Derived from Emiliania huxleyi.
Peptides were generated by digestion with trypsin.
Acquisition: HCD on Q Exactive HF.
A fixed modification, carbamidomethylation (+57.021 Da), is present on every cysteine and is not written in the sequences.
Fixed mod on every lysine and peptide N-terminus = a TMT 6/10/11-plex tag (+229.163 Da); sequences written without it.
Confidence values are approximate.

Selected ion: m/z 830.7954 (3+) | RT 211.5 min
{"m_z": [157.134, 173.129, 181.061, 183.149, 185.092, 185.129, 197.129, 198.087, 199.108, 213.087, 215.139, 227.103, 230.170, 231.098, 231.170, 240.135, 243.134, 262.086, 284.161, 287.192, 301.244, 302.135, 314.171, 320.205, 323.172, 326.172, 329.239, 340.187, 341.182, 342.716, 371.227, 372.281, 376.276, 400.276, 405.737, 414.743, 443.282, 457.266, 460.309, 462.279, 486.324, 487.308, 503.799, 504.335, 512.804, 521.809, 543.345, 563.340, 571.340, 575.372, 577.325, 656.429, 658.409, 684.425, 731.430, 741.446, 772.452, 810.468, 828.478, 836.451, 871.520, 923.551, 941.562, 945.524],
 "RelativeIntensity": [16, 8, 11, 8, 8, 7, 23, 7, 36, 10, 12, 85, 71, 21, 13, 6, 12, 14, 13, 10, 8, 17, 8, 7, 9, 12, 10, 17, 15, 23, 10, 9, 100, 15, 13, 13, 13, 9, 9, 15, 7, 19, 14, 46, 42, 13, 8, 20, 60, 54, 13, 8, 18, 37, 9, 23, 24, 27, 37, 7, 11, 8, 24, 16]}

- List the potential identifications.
  1. VNQIGSITEAIEAVNM(ox)AQK | very high, 99%

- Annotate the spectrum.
  376.276 [y1] | 230.170 [tag ion] | 571.340 [b3] | 575.372 [y3] | 504.335 [y2] | 684.425 [b4] | 828.478 [b6] | 810.468 [b6-H2O] | 941.562 [b7] | 772.452 [y5-CH4SO] | 741.446 [b5] | 487.308 [y2-NH3] | 658.409 [y4-CH4SO] | 302.135 [internal TEA] | 443.282 [b2] | 871.520 [y6-CH4SO] | 371.227 [internal IGSI] | 329.239 [b1] | 923.551 [b7-H2O] | 543.345 [a3] | 301.244 [a1] | 656.429 [a4] | 314.171 [internal EAI] | 836.451 [y5] | 486.324 [y2-H2O]

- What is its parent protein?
  phosphopyruvate hydratase (EMIHUDRAFT_420746, R1DW82), residues 410 to 428; it is shared, with other genes numbering 1.

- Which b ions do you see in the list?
  b1, b2, b3, b4, b5, b6 and b7.

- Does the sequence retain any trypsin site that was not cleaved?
  No site was missed.